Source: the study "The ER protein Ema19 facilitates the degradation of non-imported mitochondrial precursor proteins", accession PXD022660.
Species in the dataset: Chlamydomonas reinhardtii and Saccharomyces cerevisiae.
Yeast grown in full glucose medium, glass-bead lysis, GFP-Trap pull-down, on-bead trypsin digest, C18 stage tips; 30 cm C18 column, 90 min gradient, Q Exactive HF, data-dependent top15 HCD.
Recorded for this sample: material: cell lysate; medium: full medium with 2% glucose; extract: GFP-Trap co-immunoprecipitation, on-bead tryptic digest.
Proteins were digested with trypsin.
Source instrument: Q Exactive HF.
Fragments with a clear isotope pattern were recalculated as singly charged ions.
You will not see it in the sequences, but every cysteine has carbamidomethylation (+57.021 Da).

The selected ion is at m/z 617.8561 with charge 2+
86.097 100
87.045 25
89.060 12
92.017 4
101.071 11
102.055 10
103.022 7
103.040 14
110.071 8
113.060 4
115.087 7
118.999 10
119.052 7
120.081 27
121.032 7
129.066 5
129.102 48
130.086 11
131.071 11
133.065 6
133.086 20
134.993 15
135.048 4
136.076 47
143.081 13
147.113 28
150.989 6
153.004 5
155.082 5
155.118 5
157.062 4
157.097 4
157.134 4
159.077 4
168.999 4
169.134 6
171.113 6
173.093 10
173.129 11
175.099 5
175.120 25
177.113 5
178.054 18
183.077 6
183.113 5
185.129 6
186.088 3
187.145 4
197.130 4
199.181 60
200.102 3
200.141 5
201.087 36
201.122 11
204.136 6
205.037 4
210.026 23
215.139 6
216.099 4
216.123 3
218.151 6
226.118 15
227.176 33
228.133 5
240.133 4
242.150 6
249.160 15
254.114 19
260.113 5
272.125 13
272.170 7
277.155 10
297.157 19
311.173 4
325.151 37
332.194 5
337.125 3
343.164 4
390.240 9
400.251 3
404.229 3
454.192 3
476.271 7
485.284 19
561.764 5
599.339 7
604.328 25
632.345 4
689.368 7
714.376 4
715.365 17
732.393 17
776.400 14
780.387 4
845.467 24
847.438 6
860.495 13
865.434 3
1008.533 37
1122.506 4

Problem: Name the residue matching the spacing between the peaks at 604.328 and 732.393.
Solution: Observed difference: 128.065. Matching residue: glutamine (Q). Residue mass: 128.059.

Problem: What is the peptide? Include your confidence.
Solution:
- LIYLQGASLEK - 0.99

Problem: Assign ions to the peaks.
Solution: 86.10: L/I immonium | 199.18: a2 | 129.10: y1-H2O | 136.08: Y immonium | 1008.53: y9 | 227.18: b2 | 147.11: y1 | 604.33: y6 | 845.47: y8 | 732.39: y7 | 715.37: y7-NH3 | 101.07: Q immonium | 130.09: y1-NH3 | 102.06: E immonium | 390.24: b3 | 476.27: y4 | 714.38: y7-H2O | 216.10: internal GAS

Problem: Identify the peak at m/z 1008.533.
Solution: The annotation at m/z 1008.533 is y9, which stands for the last 9 residues (YLQGASLEK), charge 1+.

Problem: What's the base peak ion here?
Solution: m/z: 86.097 | Ion: L/I immonium | Description: the immonium ion of leucine or isoleucine

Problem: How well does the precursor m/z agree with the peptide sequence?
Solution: Calc. m/z 617.8557, error +0.6 ppm.